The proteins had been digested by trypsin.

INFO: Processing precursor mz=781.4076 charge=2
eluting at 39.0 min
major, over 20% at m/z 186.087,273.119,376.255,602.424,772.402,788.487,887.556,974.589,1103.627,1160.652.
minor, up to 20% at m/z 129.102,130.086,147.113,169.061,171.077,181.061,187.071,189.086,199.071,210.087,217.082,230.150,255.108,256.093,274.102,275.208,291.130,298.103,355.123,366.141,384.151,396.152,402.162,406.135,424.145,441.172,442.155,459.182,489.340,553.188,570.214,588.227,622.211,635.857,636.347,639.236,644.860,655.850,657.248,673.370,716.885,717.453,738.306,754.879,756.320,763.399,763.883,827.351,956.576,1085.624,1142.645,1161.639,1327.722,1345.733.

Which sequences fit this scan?
ESGQGESVADLLTKK
Match probability: 0.99
Could also be: none

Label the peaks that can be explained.
y1 147.113; y2 275.208; y3 376.255; y4 489.340; y5 602.424; y6 717.453; y7 788.487; y8 887.556; y9 974.589; y10 1103.627; y11 1160.652; y12²⁺ 644.860; y13 1345.733; y13²⁺ 673.370; y14²⁺ 716.885; b2 217.082; b3 274.102; b4 402.162; b5 459.182; b6 588.227; y1-H2O 129.102; y1-NH3 130.086; y9-H2O 956.576; y10-H2O 1085.624; y11-H2O 1142.645; y12-H2O²⁺ 635.857; y12-NH3²⁺ 636.347; y13-H2O 1327.722; b2-H2O 199.071; b3-H2O 256.093; b4-H2O 384.151; b5-H2O 441.172; b5-NH3 442.155; b6-H2O 570.214; b7-H2O 657.248; b8-H2O 756.320; b9-H2O 827.351; a2 189.086; parent-H2O²⁺ 772.402; int. GE-H2O 169.061; int. GQ 186.087; int. GE 187.071; int. TK 230.150; int. SGQ-H2O 255.108; int. SGQ 273.119

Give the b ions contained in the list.
b2, b3, b4, b5 and b6.

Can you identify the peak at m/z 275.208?
For m/z 275.208, the assignment is y2: the last 2 residues (KK), charge 1+.